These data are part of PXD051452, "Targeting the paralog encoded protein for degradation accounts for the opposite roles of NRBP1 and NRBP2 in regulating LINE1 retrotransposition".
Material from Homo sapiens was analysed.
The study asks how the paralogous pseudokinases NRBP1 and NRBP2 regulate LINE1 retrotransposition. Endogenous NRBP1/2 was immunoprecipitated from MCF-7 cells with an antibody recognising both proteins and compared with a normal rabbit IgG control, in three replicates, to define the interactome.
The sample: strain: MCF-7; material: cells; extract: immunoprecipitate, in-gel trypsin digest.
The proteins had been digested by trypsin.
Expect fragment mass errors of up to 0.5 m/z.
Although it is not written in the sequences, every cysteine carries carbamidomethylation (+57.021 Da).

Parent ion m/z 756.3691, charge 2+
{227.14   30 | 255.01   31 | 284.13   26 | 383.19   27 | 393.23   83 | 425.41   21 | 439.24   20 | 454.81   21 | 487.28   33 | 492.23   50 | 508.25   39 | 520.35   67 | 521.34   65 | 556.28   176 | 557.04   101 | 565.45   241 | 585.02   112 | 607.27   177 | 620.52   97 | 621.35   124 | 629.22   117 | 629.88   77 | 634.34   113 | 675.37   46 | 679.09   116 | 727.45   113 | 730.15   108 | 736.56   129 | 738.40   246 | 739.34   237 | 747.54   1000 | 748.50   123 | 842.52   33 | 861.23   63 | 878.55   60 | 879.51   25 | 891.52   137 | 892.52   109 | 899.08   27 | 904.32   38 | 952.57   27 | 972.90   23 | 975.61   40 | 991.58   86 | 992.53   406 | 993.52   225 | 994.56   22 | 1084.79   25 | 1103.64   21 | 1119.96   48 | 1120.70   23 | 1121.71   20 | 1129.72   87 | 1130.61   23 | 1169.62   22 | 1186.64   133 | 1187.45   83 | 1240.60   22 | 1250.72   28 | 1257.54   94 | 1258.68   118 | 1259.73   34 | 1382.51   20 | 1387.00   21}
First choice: [+26.0157]-EVAGHTEQLQMSR
Estimated confidence: 0.85
Modified residues: an acetaldehyde adduct on the N-terminus
Calculated mass: 1510.7198 Da
Intensity explained: 63%
Cleavages seen: 10 of 12
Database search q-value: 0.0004
From protein: Keratin, type I cytoskeletal 19 (KRT19, P08727)
Observed mass: 1510.724 Da
Order not fixed by the main ion series: E7-Q8, S12-R13
Peak labels: 227.14: a(2)+, 383.19: b(4)+, 393.23: y(3)+, 492.23: a(5)+, 520.35: b(5)+, 521.34: y(4)+, 556.28: y(9)-H2O++, 565.45: y(9)++, 585.02: y(10)-H2O++, 620.52: y(11)-H2O++, 621.35: b(6)+, 629.22: y(11)++, 634.34: y(5)+, 679.09: y(12)++, 747.54: precursor-H2O++, 878.55: b(8)+, 879.51: b(8)+ 13C, 891.52: y(7)+, 991.58: b(9)+, 992.53: y(8)+, 993.52: y(8)+ 13C, 1129.72: y(9)+, 1130.61: y(9)+ 13C, 1169.62: y(10)-NH3+, 1186.64: y(10)+, 1187.45: y(10)+ 13C, 1240.60: y(11)-NH3+, 1250.72: b(11)+, 1257.54: y(11)+